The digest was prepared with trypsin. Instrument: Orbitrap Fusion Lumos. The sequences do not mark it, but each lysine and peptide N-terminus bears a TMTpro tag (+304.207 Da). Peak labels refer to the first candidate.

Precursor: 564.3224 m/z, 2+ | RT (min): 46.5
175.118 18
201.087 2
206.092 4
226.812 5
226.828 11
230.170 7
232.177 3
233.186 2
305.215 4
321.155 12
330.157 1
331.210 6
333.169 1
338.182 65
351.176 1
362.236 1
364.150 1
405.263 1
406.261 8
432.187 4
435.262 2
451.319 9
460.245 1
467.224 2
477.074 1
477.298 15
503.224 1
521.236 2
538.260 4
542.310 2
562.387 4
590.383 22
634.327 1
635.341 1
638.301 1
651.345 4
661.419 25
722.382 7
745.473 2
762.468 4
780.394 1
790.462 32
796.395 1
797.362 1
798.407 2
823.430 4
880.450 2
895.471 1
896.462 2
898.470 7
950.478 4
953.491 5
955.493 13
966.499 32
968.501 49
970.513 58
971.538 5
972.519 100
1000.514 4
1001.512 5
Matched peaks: y1 at 175.118, tag ion at 305.215, y2-NH3 at 321.155, y2 at 338.182, int(AQ[+0.9840]Y) at 364.150, b1 at 406.261, y3 at 467.224, b2 at 477.298, y4-NH3 at 521.236, y4 at 538.260, a3 at 562.387, b3 at 590.383, y5 at 651.345, b4 at 661.419, y6 at 722.382, a5 at 762.468, b5 at 790.462
Peptide: TALAQ[+0.9840]YR
Probability correct: 99%
Molecular formula: C44[13C]7H83N11[15N]2O15
Theoretical neutral mass: 1126.6307 Da
Precursor mass error: -0.4 ppm
Share of listed intensity explained: 38%
Cleavages seen: 6 of 6